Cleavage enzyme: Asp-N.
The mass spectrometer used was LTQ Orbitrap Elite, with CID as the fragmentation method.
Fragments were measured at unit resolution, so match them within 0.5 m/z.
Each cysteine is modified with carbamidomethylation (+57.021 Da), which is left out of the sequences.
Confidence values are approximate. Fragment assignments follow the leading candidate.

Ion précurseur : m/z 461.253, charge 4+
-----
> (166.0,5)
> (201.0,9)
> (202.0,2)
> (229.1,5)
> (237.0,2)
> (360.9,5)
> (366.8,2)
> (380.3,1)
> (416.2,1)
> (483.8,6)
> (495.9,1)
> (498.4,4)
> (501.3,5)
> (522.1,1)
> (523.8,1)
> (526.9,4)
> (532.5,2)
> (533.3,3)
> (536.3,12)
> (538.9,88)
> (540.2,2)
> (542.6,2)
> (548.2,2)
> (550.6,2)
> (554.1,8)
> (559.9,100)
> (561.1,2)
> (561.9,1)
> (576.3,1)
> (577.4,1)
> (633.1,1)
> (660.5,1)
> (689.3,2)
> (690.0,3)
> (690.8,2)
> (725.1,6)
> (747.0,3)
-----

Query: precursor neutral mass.
Evaluating 4 × (m/z − 1.00728) gives 1840.983 Da.

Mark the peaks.
166.0 [y1 +F], 538.9 [y13^3+], 229.1 [b2 +DI], 747.0 [b12^2+], 536.3 [b13^3+ +I], 559.9 [b14^3+ +A], 201.0 [a2]

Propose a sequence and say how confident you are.
DILRNFEEKPHLIAF
Posterior probability: 99%

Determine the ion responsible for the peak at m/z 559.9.
m/z 559.9, ion b14^3+, the first 14 residues (DILRNFEEKPHLIA), charge 3+.

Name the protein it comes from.
Signal recognition particle subunit srp68 (srp68, O74436), residues 466 to 480.

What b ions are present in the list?
b2, b12, b13 and b14.

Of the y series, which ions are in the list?
y1 and y13.